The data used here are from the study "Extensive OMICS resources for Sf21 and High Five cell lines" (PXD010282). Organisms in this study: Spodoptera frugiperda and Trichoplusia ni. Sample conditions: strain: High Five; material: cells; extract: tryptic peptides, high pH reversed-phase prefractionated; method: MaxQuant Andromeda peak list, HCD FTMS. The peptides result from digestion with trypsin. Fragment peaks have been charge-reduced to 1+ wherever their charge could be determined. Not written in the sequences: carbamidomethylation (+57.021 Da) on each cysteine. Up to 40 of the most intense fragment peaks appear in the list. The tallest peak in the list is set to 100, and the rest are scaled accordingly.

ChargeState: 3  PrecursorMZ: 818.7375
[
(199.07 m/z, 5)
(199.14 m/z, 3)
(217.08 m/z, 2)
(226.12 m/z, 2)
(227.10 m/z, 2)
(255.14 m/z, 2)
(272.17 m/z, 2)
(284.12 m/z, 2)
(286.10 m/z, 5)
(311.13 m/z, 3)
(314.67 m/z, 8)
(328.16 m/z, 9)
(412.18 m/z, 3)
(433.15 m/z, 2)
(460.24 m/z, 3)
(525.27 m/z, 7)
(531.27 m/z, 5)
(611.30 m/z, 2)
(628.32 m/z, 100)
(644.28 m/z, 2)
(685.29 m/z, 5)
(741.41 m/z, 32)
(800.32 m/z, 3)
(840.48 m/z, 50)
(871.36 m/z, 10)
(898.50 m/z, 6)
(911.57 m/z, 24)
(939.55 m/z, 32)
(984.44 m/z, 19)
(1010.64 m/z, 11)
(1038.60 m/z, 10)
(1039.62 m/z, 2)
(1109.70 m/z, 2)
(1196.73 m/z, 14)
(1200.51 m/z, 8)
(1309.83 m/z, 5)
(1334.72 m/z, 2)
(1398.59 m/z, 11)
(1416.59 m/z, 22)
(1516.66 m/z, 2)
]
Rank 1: GPEQLCDALTDSEVVVIPAGMPR (high, 99%)
Modified residues: only the fixed ones
Intensity explained: 80%
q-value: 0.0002
Species: Trichoplusia ni
Ions assigned: 628.32 y6, 840.48 y8, 939.55 y9, 741.41 y7, 1416.59 b13, 984.44 b9, 1398.59 b13-H2O, 871.36 b8, 1038.60 y10, 1200.51 b11, 314.67 y6 2+, 525.27 b5, 531.27 y5, 199.07 internal TD-H2O, 685.29 b6, 199.14 internal VV, 460.24 y4, 412.18 b4, 800.32 b7, 284.12 b3, 611.30 y6-NH3, 255.14 y2-NH3, 226.12 internal PAG, 272.17 y2, 217.08 internal TD, 227.10 internal PE